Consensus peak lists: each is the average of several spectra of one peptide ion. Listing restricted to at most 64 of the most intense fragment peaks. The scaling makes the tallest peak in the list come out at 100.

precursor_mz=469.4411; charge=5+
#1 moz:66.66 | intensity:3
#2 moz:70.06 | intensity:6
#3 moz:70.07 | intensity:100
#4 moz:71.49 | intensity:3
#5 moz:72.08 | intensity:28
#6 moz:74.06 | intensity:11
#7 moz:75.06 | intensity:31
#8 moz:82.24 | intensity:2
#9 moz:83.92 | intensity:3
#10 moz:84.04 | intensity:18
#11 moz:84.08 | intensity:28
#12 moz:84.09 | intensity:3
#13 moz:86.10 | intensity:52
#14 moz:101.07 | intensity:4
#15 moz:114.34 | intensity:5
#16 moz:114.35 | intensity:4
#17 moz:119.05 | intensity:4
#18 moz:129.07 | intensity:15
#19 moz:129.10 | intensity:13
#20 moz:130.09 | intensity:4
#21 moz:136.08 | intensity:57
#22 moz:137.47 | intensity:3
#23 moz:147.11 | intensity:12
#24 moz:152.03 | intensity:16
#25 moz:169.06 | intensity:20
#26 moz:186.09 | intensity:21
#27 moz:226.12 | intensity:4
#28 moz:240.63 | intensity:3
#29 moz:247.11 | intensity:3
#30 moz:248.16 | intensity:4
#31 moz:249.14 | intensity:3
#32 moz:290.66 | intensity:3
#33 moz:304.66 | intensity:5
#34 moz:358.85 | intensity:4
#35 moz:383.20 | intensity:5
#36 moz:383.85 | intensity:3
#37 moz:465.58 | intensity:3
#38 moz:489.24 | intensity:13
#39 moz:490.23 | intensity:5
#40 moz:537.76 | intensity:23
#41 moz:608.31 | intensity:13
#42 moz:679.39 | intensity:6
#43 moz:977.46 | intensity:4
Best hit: GQPREPQVYTLPPSREEMTK
Reliability: highly likely
Modified residues: none
Formula: C101H163N29O33S
Calculated mass: 2342.1689 Da
Explained intensity: 78%
Bond coverage: 5 of 19
Peak identities: 70.07 -> imm P; 72.08 -> imm V; 74.06 -> y1++; 84.04 -> imm E-H2O; 84.08 -> imm K-NH3; 86.10 -> imm L/I; 101.07 -> imm Q; 129.10 -> y1-H2O; 130.09 -> y1-NH3; 136.08 -> imm Y; 147.11 -> y1; 169.06 -> b2-NH3; 186.09 -> b2; 226.12 -> internal QP; 248.16 -> y2; 358.85 -> y9+++; 383.20 -> internal PRE; 489.24 -> y8++; 490.23 -> y4-H2O; 537.76 -> y9++; 608.31 -> internal PREPQ; 977.46 -> y8

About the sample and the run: Fragmentation by HCD.